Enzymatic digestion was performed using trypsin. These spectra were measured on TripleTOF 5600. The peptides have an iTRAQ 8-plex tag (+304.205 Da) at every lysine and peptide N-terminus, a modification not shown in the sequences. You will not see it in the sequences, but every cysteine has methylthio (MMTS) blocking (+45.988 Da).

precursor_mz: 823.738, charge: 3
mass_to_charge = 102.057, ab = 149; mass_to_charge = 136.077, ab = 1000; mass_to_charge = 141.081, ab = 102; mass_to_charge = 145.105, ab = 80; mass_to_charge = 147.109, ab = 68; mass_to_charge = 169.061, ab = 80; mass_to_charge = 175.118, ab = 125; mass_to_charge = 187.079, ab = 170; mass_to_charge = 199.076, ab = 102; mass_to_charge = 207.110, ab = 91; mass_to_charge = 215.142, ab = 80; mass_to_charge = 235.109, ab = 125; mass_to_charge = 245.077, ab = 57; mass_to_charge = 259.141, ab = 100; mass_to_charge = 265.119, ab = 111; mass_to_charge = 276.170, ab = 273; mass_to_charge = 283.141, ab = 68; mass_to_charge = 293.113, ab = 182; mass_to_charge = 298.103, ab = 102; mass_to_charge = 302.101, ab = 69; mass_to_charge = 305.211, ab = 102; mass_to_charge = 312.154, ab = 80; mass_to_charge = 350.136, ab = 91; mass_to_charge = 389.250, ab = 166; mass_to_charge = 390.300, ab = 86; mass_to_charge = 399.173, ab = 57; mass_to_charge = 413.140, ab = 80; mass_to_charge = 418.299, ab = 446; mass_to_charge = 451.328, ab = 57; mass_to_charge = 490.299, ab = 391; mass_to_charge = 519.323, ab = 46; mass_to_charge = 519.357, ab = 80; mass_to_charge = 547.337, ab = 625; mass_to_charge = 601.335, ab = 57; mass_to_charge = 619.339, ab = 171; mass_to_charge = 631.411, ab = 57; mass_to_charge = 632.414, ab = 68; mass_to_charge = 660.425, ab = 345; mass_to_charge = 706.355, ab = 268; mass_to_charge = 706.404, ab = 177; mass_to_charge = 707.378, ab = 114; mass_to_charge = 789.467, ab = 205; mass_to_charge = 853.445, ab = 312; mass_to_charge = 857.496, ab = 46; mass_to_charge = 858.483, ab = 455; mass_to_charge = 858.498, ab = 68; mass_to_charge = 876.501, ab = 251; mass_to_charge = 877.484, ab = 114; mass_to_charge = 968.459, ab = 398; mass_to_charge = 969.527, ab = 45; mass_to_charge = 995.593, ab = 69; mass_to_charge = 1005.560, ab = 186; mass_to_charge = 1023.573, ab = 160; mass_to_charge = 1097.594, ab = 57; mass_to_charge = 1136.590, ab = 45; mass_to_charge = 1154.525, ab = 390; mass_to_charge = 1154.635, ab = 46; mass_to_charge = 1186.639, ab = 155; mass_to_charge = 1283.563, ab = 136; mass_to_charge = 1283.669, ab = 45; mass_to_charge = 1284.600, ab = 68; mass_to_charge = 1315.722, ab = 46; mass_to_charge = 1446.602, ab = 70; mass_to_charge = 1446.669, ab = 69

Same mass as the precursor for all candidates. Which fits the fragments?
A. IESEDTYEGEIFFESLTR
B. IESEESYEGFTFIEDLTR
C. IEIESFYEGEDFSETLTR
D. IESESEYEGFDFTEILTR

Answer: C
b and y ions with a match: 5 for A, 5 for B, 16 for C and 5 for D.

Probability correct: 99%
Fragment matches: 136.08 imm(Y) | 547.34 b2 | 858.48 b5-H2O | 418.30 b1 | 968.46 y8 | 490.30 y4 | 1154.53 y10 | 660.43 b3 | 853.45 y7 | 276.17 y2 | 876.50 b5 | 789.47 b4 | 1005.56 b6-H2O | 293.11 internal YE | 619.34 y5 | 389.25 y3 | 1023.57 b6 | 1186.64 b7 | 102.06 imm(E) | 1283.56 y11 | 175.12 y1 | 235.11 internal SF | 265.12 internal YE-CO | 305.21 intact tag | 259.14 y2-NH3 | 350.14 internal YEG | 390.30 a1 | 302.10 internal GED | 245.08 internal ED | 601.34 y5-H2O